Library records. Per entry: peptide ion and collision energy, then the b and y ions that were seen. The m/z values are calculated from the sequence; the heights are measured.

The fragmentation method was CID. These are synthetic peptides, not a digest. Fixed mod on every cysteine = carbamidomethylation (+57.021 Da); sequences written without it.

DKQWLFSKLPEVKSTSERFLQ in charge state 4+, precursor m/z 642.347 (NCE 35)
	244.129|5 (b2)
	260.160|2 (y2)
	279.637|1 (b4++)
	282.169|1 (y4++)
	336.179|1 (b5++)
	345.187|1 (b8+++)
	372.188|4 (b3)
	390.206|2 (y6++)
	407.229|1 (y3)
	409.713|1 (b6++)
	415.233|1 (b10+++)
	453.229|1 (b7++)
	458.247|3 (b11+++)
	474.253|9 (y12+++)
	484.246|8 (y8++)
	491.270|1 (b12+++)
	511.947|9 (y13+++)
	517.277|2 (b8++)
	548.293|6 (y9++)
	554.646|6 (y14+++)
	558.267|5 (b4)
	563.330|5 (y4)
	573.819|25 (b9++)
	583.656|7 (y15+++)
	597.828|47 (y10++)
	622.345|15 (b10++)
	662.349|5 (y11++)
	668.686|2 (b17+++)
	670.374|7 (y17+++)
	671.351|10 (b5)
	686.867|22 (b11++)
	692.373|11 (y5)
	710.875|100 (y12++)
	720.720|9 (b18+++)
	732.400|19 (y18+++)
	736.401|14 (b12++)
	767.417|27 (y13++)
	769.743|33 (b19+++)
	775.086|48 (y19+++)
	779.405|7 (y6)
	800.448|8 (b13++)
	807.437|25 (b20+++)
	817.785|2 (y20+++)
	818.420|11 (b6)
	831.465|7 (y14++)
	874.981|15 (y15++)
	880.452|18 (y7)
	894.488|1 (b15++)
	905.452|5 (b7)
	948.515|9 (y16++)
	967.484|21 (y8)
	1002.525|1 (b17++)
	1005.057|2 (y17++)
	1033.547|5 (b8)
	1080.576|2 (b18++)
	1095.579|2 (y9)
	1146.631|3 (b9)
	1154.110|2 (b19++)
	1194.648|1 (y10)
	1226.173|1 (y20++)
	1243.683|1 (b10)
	1323.690|1 (y11)
	1372.726|1 (b11)
	1420.743|1 (y12)
	1471.794|1 (b12)

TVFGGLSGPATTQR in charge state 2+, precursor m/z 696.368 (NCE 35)
	201.123|1 (b2)
	303.178|3 (y2)
	348.192|3 (b3)
	404.225|10 (y3)
	405.213|2 (b4)
	409.212|1 (y8++)
	462.235|4 (b5)
	494.265|1 (y10++)
	505.273|8 (y4)
	522.775|2 (y11++)
	575.319|13 (b6)
	576.310|3 (y5)
	596.309|100 (y12++)
	645.844|3 (y13++)
	662.351|18 (b7)
	673.363|38 (y6)
	719.372|7 (b8)
	730.384|61 (y7)
	816.425|1 (b9)
	817.416|65 (y8)
	887.462|5 (b10)
	930.500|7 (y9)
	987.522|10 (y10)
	988.510|11 (b11)
	1044.543|17 (y11)
	1089.557|2 (b12)
	1191.612|10 (y12)
	1217.616|3 (b13)

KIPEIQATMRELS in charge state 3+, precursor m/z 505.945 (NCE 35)
	170.123|1 (b3++)
	219.134|2 (y2)
	242.186|5 (b2)
	291.186|1 (b5++)
	318.163|1 (y5++)
	339.239|1 (b3)
	348.177|1 (y3)
	355.216|13 (b6++)
	368.687|4 (y6++)
	390.734|12 (b7++)
	404.205|4 (y7++)
	441.258|14 (b8++)
	468.234|13 (y8++)
	468.282|13 (b4)
	524.776|1 (y9++)
	581.366|5 (b5)
	584.829|4 (b10++)
	589.298|1 (y10++)
	635.318|9 (y5)
	637.824|9 (y11++)
	649.350|41 (b11++)
	694.366|2 (y12++)
	705.892|100 (b12++)
	709.424|5 (b6)
	736.366|7 (y6)
	780.461|2 (b7)
	807.403|7 (y7)
	881.509|2 (b8)
	935.461|1 (y8)
	1177.588|1 (y10)

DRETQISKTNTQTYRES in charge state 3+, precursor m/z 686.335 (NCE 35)
	196.100|1 (y3++)
	201.093|1 (b3++)
	235.092|3 (y2)
	272.135|9 (b2)
	328.156|2 (y5++)
	372.188|7 (b6++)
	391.194|13 (y3)
	392.185|4 (y6++)
	401.178|9 (b3)
	415.704|10 (b7++)
	499.731|34 (y8++)
	502.226|16 (b4)
	530.275|43 (b9++)
	550.254|7 (y9++)
	554.257|43 (y4)
	587.297|17 (b10++)
	614.302|59 (y10++)
	630.284|71 (b5)
	655.305|100 (y5)
	657.818|90 (y11++)
	701.850|12 (b12++)
	714.360|51 (y12++)
	743.368|93 (b6)
	752.374|9 (b13++)
	778.389|5 (y13++)
	783.363|67 (y6)
	828.913|19 (y14++)
	830.400|79 (b7)
	884.411|81 (y7)
	893.434|21 (y15++)
	911.956|13 (b15++)
	958.495|64 (b8)
	971.485|25 (y16++)
	976.477|7 (b16++)
	998.454|66 (y8)
	1059.543|6 (b9)
	1099.501|78 (y9)
	1173.586|3 (b10)
	1227.596|5 (y10)
	1274.634|1 (b11)
	1314.628|4 (y11)
	1666.803|1 (b14)

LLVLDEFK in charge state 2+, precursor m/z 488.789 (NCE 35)
	147.113|1 (y1)
	227.175|46 (b2)
	294.181|5 (y2)
	326.171|14 (y5++)
	326.244|14 (b3)
	375.705|5 (y6++)
	423.224|2 (y3)
	432.247|1 (y7++)
	439.328|4 (b4)
	538.251|13 (y4)
	554.355|2 (b5)
	651.335|43 (y5)
	683.397|3 (b6)
	750.403|100 (y6)
	830.466|1 (b7)
	863.487|5 (y7)

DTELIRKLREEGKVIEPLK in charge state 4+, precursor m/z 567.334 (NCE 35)
	179.128|1 (y3++)
	217.082|5 (b2)
	260.197|5 (y2)
	276.185|2 (y7+++)
	286.168|2 (b7+++)
	295.192|1 (y8+++)
	300.192|4 (y5++)
	338.206|1 (y9+++)
	346.124|2 (b3)
	349.726|9 (y6++)
	357.250|32 (y3)
	375.896|2 (b9+++)
	381.220|2 (y10+++)
	418.910|3 (b10+++)
	428.748|4 (b7++)
	433.254|3 (y11+++)
	442.284|46 (y8++)
	459.209|5 (b4)
	470.949|3 (y12+++)
	480.932|1 (b12+++)
	485.290|12 (b8++)
	486.292|17 (y4)
	506.806|9 (y9++)
	513.647|10 (y13+++)
	523.630|36 (b13+++)
	571.327|4 (y10++)
	572.293|3 (b5)
	599.376|40 (y5)
	603.375|14 (y15+++)
	627.862|24 (b10++)
	637.362|23 (b16+++)
	649.377|6 (y11++)
	669.713|31 (b17+++)
	692.383|96 (b11++)
	698.445|56 (y6)
	705.919|4 (y12++)
	728.394|14 (b6)
	784.941|100 (b13++)
	826.540|3 (y7)
	834.476|14 (b14++)
	848.017|11 (y14++)
	856.489|20 (b7)
	883.561|1 (y8)
	891.018|7 (b15++)
	904.559|4 (y15++)
	955.539|14 (b16++)
	969.573|1 (b8)
	1004.065|2 (b17++)
	1012.604|4 (y9)
	1025.623|1 (y17++)
	1060.607|1 (b18++)
	1076.147|1 (y18++)
	1125.674|1 (b9)
	1141.646|1 (y10)
	1254.716|1 (b10)

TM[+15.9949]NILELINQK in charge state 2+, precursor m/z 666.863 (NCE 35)
	249.090|14 (b2)
	275.171|3 (y2)
	308.195|1 (y5++)
	363.133|13 (b3)
	389.214|55 (y3)
	429.258|1 (y7++)
	476.217|40 (b4)
	502.298|27 (y4)
	589.301|13 (b5)
	615.382|32 (y5)
	616.339|14 (y10++)
	718.344|11 (b6)
	744.425|42 (y6)
	831.428|16 (b7)
	857.509|100 (y7)
	944.512|30 (b8)
	970.593|11 (y8)
	1058.555|4 (b9)
	1084.636|43 (y9)
	1186.614|4 (b10)
	1231.672|1 (y10)

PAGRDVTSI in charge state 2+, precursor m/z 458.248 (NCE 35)
	132.102|3 (y1)
	169.097|10 (b2)
	219.134|46 (y2)
	226.119|3 (b3)
	249.127|4 (b5++)
	298.661|12 (b6++)
	320.182|11 (y3)
	349.185|38 (b7++)
	382.220|6 (b4)
	392.701|100 (b8++)
	419.250|11 (y4)
	497.247|26 (b5)
	534.277|1 (y5)
	596.315|41 (b6)
	690.378|3 (y6)
	697.363|48 (b7)
	747.400|45 (y7)
	784.395|28 (b8)
	818.437|24 (y8)

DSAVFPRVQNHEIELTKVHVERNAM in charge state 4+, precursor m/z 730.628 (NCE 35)
	221.095|1 (y2)
	246.123|1 (y4++)
	274.103|7 (b3)
	286.141|1 (y7+++)
	319.164|1 (y8+++)
	335.138|1 (y3)
	360.179|1 (y6++)
	361.862|1 (y9+++)
	373.172|9 (b4)
	387.201|1 (b7++)
	417.879|1 (b11+++)
	428.708|11 (y7++)
	433.240|1 (y11+++)
	476.254|1 (y12+++)
	478.243|6 (y8++)
	491.239|6 (y4)
	513.949|1 (y13+++)
	520.240|4 (b5)
	542.290|3 (y9++)
	579.297|2 (b15+++)
	592.814|5 (y10++)
	602.649|8 (y15+++)
	612.979|8 (b16+++)
	617.293|5 (b6)
	620.282|18 (y5)
	626.315|11 (b11++)
	640.663|4 (y16+++)
	649.356|9 (y11++)
	683.350|6 (y17+++)
	688.701|8 (b18+++)
	690.836|32 (b12++)
	713.877|25 (y12++)
	716.372|5 (y18+++)
	719.350|20 (y6)
	734.387|1 (b19+++)
	747.378|7 (b13++)
	767.410|6 (b20+++)
	768.406|7 (y19+++)
	770.419|40 (y13++)
	773.394|4 (b7)
	800.757|100 (y20+++)
	810.424|2 (b21+++)
	811.900|10 (b14++)
	834.941|21 (y14++)
	849.780|58 (y21+++)
	856.409|22 (y7)
	862.458|4 (b22+++)
	868.442|6 (b15++)
	872.462|4 (b8)
	882.803|69 (y22+++)
	903.470|4 (y15++)
	906.482|44 (y23+++)
	918.966|6 (b16++)
	924.151|2 (b24+++)
	935.492|1 (y24+++)
	955.478|12 (y8)
	960.491|3 (y16++)
	983.013|6 (b17++)
	1000.521|4 (b9)
	1024.521|4 (y17++)
	1032.547|4 (b18++)
	1083.573|2 (y9)
	1114.564|5 (b10)
	1150.611|1 (b20++)
	1184.620|2 (y10)
	1200.632|1 (y20++)
	1251.623|1 (b11)
	1297.704|1 (y11)
	1323.700|1 (y22++)
	1380.666|1 (b12)
	1426.747|1 (y12)
	1493.750|1 (b13)
	1539.831|1 (y13)
	1668.874|1 (y14)
	1735.876|1 (b15)

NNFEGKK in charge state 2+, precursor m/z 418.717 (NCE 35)
	147.113|10 (y1)
	229.093|33 (b2)
	231.140|1 (y4++)
	275.208|2 (y2)
	304.674|3 (y5++)
	332.229|22 (y3)
	345.664|3 (b6++)
	361.695|41 (y6++)
	376.162|21 (b3)
	461.272|33 (y4)
	505.204|13 (b4)
	562.226|4 (b5)
	608.340|100 (y5)
	690.321|7 (b6)
	722.383|14 (y6)

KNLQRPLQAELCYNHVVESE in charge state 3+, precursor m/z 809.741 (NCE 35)
	235.092|3 (y2)
	243.145|1 (b2)
	356.229|1 (b3)
	364.135|3 (y3)
	369.224|1 (b6++)
	407.190|1 (y7++)
	425.767|1 (b7++)
	463.203|4 (y4)
	484.288|1 (b4)
	489.796|3 (b8++)
	525.314|3 (b9++)
	562.272|2 (y5)
	568.737|1 (y9++)
	589.836|11 (b10++)
	625.280|1 (y10++)
	640.389|5 (b5)
	646.378|22 (b11++)
	699.331|5 (y6)
	725.319|1 (y12++)
	726.393|22 (b12++)
	737.442|2 (b6)
	789.349|1 (y13++)
	813.374|1 (y7)
	850.526|3 (b7)
	864.946|25 (b14++)
	894.417|2 (y15++)
	933.476|36 (b15++)
	972.468|5 (y16++)
	976.437|6 (y8)
	978.584|2 (b8)
	983.010|82 (b16++)
	1032.544|100 (b17++)
	1036.497|2 (y17++)
	1049.621|2 (b9)
	1093.039|17 (y18++)
	1097.065|65 (b18++)
	1136.468|8 (y9)
	1140.581|18 (b19++)
	1150.060|58 (y19++)
	1178.664|3 (b10)
	1249.552|4 (y10)
	1291.748|1 (b11)
	1378.594|1 (y11)
	1449.631|2 (y12)
	1451.779|1 (b12)
	1577.690|1 (y13)
	1614.842|1 (b13)
	1690.774|1 (y14)
	1728.885|1 (b14)
	1787.827|1 (y15)
	1865.944|1 (b15)